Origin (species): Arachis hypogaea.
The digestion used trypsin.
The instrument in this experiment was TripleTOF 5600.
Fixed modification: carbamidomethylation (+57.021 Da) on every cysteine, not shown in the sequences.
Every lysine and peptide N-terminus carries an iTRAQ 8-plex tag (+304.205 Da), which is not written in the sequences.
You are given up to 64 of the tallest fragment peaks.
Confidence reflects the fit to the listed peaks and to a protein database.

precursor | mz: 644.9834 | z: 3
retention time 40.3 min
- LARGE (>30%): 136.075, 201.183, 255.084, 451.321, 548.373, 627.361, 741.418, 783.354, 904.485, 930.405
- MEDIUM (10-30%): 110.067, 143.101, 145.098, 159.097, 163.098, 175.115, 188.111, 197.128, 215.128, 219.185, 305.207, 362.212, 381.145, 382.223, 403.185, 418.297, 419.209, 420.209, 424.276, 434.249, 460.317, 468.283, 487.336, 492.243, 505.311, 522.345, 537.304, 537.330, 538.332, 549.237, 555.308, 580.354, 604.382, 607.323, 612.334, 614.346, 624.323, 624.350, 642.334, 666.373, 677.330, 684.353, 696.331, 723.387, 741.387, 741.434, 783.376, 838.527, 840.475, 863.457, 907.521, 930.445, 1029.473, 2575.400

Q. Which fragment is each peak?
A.
y3	420.209
y4	549.237
y6	783.354
y7	930.405
y8	1029.473
b1	468.283
b2	555.308
b3	642.334
b4	741.418
b5	904.485
y3-NH3	403.185
b2-H2O	537.304
b3-H2O	624.323
b4-H2O	723.387
a3	614.346
internal VYV	362.212
Y immonium	136.075

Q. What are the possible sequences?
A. {"YSSVYVFSFENMR": 0.99}